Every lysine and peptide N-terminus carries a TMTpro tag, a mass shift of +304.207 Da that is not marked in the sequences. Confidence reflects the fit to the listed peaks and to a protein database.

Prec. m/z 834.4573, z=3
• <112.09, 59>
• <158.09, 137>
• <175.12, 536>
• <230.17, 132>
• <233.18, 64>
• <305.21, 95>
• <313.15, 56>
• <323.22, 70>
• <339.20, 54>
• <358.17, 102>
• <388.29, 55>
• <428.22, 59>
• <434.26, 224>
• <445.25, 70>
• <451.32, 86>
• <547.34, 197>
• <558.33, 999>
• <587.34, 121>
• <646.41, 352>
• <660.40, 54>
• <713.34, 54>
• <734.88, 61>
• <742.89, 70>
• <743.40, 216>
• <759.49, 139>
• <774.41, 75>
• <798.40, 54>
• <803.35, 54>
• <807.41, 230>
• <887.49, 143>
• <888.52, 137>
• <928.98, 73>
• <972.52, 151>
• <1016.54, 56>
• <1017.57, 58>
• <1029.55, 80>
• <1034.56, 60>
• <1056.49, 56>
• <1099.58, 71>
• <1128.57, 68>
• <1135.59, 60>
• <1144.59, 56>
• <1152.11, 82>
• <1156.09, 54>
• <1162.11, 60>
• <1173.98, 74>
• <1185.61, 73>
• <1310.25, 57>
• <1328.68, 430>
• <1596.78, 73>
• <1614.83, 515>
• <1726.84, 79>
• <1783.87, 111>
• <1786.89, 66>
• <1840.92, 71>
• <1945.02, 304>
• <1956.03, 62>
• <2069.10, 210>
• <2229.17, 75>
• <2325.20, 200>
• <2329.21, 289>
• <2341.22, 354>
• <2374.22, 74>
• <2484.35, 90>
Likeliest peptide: EIVIEERPSQELTDLNGVR (99%)
Calculated mass: 2500.3458 Da; Precursor error: +1.7 ppm; Matched intensity: 50%; Bond coverage: 14 of 18; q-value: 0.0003; Precursor neutral mass: 2500.350 Da; Residues the ladder does not order: P8-S9, T13-D14, N16-V18
Fragment ions: 112.09 -> imm. R-NH3, 158.09 -> y1-NH3, 175.12 -> y1, 305.21 -> tag ion, 313.15 -> PSQ internal, 428.22 -> y4-NH3, 434.26 -> b1, 445.25 -> y4, 547.34 -> b2, 558.33 -> y5, 587.34 -> b7^2, 646.41 -> b3, 742.89 -> y13^2, 759.49 -> b4, 774.41 -> y7, 798.40 -> y14-H2O^2, 807.41 -> y14^2, 887.49 -> y8, 972.52 -> b14^2, 1016.54 -> y9, 1017.57 -> b6, 1034.56 -> y18^2, 1144.59 -> y10, 1328.68 -> y12, 1596.78 -> y14-NH3

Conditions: The material is from Mus musculus. The sample: strain: C57BL/6J; genotype: wild type; mixed in run: ages 6, 15, 24 and 30 months. Protease used: trypsin. Tandem mass spectra were obtained on Orbitrap Fusion Lumos.